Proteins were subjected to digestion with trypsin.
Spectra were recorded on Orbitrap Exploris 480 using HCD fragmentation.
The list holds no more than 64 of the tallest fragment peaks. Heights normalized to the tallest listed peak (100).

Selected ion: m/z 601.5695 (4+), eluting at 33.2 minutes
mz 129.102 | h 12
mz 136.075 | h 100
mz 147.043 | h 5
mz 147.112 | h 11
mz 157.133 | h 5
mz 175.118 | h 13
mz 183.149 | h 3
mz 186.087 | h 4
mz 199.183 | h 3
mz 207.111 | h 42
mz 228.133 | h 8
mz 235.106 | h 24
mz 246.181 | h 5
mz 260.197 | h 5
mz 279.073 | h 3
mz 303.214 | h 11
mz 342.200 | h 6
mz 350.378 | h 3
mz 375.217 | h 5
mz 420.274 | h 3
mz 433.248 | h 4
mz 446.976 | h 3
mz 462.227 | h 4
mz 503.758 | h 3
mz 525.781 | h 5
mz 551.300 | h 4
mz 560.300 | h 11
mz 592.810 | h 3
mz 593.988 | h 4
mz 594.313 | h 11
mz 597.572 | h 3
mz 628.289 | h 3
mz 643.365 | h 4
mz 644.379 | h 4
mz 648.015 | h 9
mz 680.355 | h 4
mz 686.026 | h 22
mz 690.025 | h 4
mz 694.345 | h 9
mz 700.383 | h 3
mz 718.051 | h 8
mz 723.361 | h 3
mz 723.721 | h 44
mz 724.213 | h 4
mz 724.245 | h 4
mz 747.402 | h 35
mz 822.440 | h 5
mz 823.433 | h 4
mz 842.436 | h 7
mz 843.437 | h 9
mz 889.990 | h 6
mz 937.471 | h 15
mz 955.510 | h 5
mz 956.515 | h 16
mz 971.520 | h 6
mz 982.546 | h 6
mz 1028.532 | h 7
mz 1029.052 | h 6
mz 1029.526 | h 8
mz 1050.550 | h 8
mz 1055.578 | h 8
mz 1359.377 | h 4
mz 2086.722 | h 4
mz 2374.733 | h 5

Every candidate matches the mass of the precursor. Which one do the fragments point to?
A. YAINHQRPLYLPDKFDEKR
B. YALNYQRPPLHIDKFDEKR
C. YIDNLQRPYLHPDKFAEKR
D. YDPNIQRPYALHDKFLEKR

B
Series b and y, matched ions: 13 for A, 18 for B, 3 for C and 3 for D.

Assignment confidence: 99%
Assignments:
136.075 → imm(Y)
175.118 → y1
207.111 → a2
228.133 → LN internal
235.106 → b2
303.214 → y2
462.227 → b4
503.758 → b8++
525.781 → y8++
594.313 → y9++
648.015 → y15+++
686.026 → y16+++
694.345 → y5
723.721 → y17+++
747.402 → y18+++
822.440 → y6
889.990 → y14++
937.471 → y7
971.520 → y15++
1028.532 → y16++
1050.550 → y8